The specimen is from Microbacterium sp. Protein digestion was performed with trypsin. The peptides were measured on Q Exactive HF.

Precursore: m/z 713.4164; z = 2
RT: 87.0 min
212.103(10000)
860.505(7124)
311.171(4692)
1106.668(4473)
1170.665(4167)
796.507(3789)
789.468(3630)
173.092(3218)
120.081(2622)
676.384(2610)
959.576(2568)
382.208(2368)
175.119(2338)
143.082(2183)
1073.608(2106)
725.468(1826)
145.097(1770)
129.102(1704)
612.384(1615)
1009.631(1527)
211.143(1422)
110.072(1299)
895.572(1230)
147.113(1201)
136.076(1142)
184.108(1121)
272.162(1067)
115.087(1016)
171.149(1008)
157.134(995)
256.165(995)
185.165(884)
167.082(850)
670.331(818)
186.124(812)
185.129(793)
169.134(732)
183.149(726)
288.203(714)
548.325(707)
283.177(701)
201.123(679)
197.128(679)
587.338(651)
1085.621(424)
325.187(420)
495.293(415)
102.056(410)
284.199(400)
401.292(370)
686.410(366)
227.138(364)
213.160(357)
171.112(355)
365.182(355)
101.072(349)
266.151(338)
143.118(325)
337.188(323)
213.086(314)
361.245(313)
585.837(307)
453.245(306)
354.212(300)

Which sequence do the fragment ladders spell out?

The precursor at m/z 713.4164, charge 2+, has a neutral mass of 1424.818 Da.

y ladder from the C-terminus, baseline water + proton = 19.018:
y1 175.119: +156.101 = R
y2 288.203: +113.084 = L/I
y3 401.292: +113.089 = L/I
y4 548.325: +147.033 = M(+15.99)
y5 676.384: +128.059 = Q
y6 789.468: +113.084 = L/I
y7 860.505: +71.037 = A
y8 959.576: +99.071 = V
y9 1073.608: +114.032 = N
y10 1170.665: +97.057 = P
End of the y ladder to MH+: 255.16 = a gap that fits R + V (order open)

b series from the N-terminal end, starting value H+ (1.007):
b2 143.082: +142.075 = a gap consistent with A + A
b3 256.165: +113.083 = L/I

Together the steps give [142.075 Da]LPNVALQM[+15.9949]LLR, with each open stretch written as its mass. Any L could be I.

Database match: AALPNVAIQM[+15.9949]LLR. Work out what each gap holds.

AA accounts for the 142.075 gap (calc. 142.074).
The peptide's calculated mass is 1424.817 Da.

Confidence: 0.99
Fragment matches: 860.51 y7 | 311.17 int(PNV) | 1106.67 y10-CH4SO | 1170.67 y10 | 796.51 y7-CH4SO | 789.47 y6 | 676.38 y5 | 959.58 y8 | 382.21 int(PNVA) | 175.12 y1 | 143.08 b2 | 1073.61 y9 | 725.47 y6-CH4SO | 612.38 y5-CH4SO | 895.57 y8-CH4SO | 115.09 a2 | 256.17 b3 | 288.20 y2 | 548.33 y4 | 325.19 int(LPN) | 495.29 int(PNVAI) | 284.20 int(VAI) | 401.29 y3 | 101.07 imm Q | 585.84 y10²⁺